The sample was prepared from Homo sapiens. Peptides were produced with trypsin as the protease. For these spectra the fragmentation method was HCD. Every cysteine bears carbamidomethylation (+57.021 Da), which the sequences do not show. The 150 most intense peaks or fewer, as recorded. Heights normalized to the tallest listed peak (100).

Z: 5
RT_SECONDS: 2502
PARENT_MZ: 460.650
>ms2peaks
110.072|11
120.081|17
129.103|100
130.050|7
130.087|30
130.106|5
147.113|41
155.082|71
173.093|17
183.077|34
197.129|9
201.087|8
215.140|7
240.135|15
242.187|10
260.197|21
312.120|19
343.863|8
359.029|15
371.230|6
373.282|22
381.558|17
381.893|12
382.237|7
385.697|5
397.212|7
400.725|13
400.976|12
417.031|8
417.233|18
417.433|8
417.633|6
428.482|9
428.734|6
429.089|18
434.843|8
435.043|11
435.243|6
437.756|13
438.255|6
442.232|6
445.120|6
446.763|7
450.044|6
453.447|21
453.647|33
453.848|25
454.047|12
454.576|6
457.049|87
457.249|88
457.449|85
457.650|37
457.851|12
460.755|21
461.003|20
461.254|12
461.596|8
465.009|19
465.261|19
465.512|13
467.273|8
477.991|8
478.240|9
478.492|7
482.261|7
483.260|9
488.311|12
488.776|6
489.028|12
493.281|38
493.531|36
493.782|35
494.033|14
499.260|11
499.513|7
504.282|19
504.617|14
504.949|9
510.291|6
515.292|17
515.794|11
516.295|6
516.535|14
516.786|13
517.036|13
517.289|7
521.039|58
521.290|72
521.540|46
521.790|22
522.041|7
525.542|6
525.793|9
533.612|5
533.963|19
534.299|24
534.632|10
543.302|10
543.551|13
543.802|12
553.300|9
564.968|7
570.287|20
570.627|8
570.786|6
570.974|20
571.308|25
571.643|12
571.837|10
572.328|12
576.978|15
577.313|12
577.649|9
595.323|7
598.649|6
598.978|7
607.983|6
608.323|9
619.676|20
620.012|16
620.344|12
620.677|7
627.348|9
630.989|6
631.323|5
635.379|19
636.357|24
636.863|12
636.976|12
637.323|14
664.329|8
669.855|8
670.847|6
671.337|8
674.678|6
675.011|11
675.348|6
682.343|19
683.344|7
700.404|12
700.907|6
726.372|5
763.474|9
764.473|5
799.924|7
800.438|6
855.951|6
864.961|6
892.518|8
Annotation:
ion	m/z
y1	147.113
y2	260.197
y3	373.282
y4	488.311
y5	635.379
y6	763.474
y6 2+	382.237
y7	892.518
y7 2+	446.763
y8 2+	515.292
y8 3+	343.863
y9 2+	571.837
y9 3+	381.558
y10 2+	636.357
y11 2+	700.404
y11 3+	467.273
y12 3+	510.291
y13 2+	800.438
y13 3+	533.963
y14 2+	864.961
y14 3+	576.978
y15 3+	619.676
y18 5+	434.843
b2	201.087
b5	571.308
y1-H2O	129.103
y1-NH3	130.087
y2-H2O	242.187
y7-H2O 2+	437.756
y10-H2O 2+	627.348
y14-H2O 2+	855.951
b2-H2O	183.077
b3-H2O	312.120
b5-H2O	553.300
b6-H2O	682.343
b10-H2O 2+	570.287
a2	173.093
precursor-H2O 5+	457.049
precursor-NH3 5+	457.249
internal ELK	371.230
internal KFDL	504.282
immonium H	110.072
immonium F	120.081
y1-H2O 13C	130.106
y9 3+ 13C	381.893
y18 5+ 13C	435.043
y18 5+ 13C2	435.243
y7-H2O 2+ 13C	438.255
precursor-NH3 5+ 13C	457.449
precursor-NH3 5+ 13C2	457.650
precursor-NH3 5+ 13C3	457.851
y8 2+ 13C	515.794
y8 2+ 13C2	516.295
y13 3+ 13C	534.299
y13 3+ 13C2	534.632
b10-H2O 2+ 13C	570.786
y14 3+ 13C	577.313
y14 3+ 13C2	577.649
y15 3+ 13C	620.012
y15 3+ 13C2	620.344
y15 3+ 13C3	620.677
y10 2+ 13C	636.863
b6-H2O 13C	683.344
y11 2+ 13C	700.907
y6 13C	764.473
Candidate: EAELKEAEKELHEKFDLLK, 99%
Calculated monoisotopic mass: 2298.2107 Da; Intensity explained: 50%; From protein: Septin-11 (SEPTIN11, Q9NVA2); Position in protein: 353-371; Precursor neutral mass: 2298.214 Da; Stretches of unproven order: E3-L4